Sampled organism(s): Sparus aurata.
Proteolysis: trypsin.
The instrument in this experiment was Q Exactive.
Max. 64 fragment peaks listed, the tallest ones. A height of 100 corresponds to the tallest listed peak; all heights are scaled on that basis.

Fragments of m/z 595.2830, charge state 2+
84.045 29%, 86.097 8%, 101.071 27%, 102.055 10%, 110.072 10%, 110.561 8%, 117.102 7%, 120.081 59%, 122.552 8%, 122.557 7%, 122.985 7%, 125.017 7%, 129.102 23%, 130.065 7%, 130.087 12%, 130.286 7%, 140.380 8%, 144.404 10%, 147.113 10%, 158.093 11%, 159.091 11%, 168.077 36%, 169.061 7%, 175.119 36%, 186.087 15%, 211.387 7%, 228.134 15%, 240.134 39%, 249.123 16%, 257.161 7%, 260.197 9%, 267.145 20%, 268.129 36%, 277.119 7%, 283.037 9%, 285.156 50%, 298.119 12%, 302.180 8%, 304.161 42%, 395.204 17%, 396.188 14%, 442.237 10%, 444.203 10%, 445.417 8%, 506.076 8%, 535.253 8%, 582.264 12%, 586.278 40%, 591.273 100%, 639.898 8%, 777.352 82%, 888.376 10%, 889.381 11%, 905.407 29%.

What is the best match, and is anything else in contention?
{"QGVQWGTEER": "near certain, 99%"}

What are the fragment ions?
y5 (591.273), y6 (777.352), b3 (285.156), y2 (304.161), precursor-H2O²⁺ (586.278), b3-NH3 (268.129), y1 (175.119), b2-H2O (168.077), y7 (905.407), imm. E-H2O (84.045), a1 (101.071), b3-H2O (267.145), b4-H2O (395.204), int(VQ) (228.134), b2 (186.087), b4-NH3 (396.188), b5-NH3 (582.264), imm. W (159.091), a2 (158.093), imm. E (102.055), y7-H2O²⁺ (444.203), b2-NH3 (169.061), a3 (257.161)

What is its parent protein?
Galectin (LOC115574269, A0A671VTX0), residues 279 to 288.

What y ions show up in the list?
y1, y2, y5, y6 and y7.